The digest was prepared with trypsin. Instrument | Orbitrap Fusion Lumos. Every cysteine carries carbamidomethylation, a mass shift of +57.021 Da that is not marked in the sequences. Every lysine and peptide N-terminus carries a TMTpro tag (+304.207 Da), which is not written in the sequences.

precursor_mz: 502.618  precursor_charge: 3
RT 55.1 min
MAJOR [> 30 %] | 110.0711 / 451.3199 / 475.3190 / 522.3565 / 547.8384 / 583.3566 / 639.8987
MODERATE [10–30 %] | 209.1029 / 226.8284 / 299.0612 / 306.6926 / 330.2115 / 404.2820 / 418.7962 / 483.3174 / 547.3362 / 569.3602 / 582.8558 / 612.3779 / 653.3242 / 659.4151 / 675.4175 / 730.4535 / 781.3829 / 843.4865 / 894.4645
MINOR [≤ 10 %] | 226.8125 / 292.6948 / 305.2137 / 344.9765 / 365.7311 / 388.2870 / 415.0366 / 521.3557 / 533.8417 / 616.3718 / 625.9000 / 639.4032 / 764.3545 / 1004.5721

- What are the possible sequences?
  * VAHLQSYIDR | 99%

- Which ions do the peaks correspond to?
  110.07,imm(H)
305.21,whole tag
306.69,b3(2+)
404.28,b1
475.32,b2
612.38,b3
653.32,y5
764.35,y6-17
781.38,y6
894.46,y7

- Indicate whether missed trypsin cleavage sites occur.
  Missed sites: 0.

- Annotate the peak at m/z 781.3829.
  m/z 781.3829: y6, the last 6 residues (QSYIDR), charge 1+.

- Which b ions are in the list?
  b1, b2 and b3.